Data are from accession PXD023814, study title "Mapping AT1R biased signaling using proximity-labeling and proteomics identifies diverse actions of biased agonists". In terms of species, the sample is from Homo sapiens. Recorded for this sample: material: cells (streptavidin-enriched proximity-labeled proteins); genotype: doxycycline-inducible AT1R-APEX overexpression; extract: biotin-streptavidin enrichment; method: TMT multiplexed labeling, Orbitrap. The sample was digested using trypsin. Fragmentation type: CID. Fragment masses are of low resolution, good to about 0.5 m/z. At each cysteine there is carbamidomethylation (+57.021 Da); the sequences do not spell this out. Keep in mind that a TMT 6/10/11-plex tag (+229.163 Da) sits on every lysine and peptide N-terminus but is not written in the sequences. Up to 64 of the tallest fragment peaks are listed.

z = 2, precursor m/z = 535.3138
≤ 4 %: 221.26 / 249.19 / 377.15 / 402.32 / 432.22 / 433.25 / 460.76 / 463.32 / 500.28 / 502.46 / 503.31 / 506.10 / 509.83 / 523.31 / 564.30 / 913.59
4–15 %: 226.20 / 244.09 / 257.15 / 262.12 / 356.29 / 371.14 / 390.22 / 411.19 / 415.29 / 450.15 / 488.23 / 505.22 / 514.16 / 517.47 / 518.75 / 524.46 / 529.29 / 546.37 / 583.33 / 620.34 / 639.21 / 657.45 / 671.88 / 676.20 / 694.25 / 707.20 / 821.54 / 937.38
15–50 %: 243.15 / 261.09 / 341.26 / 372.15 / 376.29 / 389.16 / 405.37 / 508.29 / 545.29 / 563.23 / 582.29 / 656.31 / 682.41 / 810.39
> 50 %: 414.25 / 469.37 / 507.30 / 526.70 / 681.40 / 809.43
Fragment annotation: 261.09 = y2 | 389.16 = y3 | 488.23 = y4 | 656.31 = y6 | 414.25 = b2 | 582.29 = b4 | 681.40 = b5 | 809.43 = b6 | 243.15 = y2-H2O | 371.14 = y3-H2O | 372.15 = y3-NH3 | 639.21 = y6-NH3 | 526.70 = prec-H2O 2+ | 390.22 = y3 M+1 | 415.29 = b2 M+1 | 583.33 = b4 M+1 | 657.45 = y6 M+1 | 682.41 = b5 M+1 | 810.39 = b6 M+1
Leading candidate: ALPAVQQN
Probability: 99%
Modifications: only the fixed ones
Chemical formula: C44[13C]4H81N12[15N]O14
Monoisotopic mass: 1068.6130 Da
Mass error: -0.0 ppm
Intensity explained: 50%
Backbone bonds with an ion: 4 of 7
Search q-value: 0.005
From protein: Ubiquitin-like modifier-activating enzyme 1 (UBA1, P22314)
Taxon: Homo sapiens
Precursor neutral mass: 1068.613 Da
Peptide ends: one end was not made by the enzyme
Order taken from the database: A1-L2, P3-A4, Q7-N8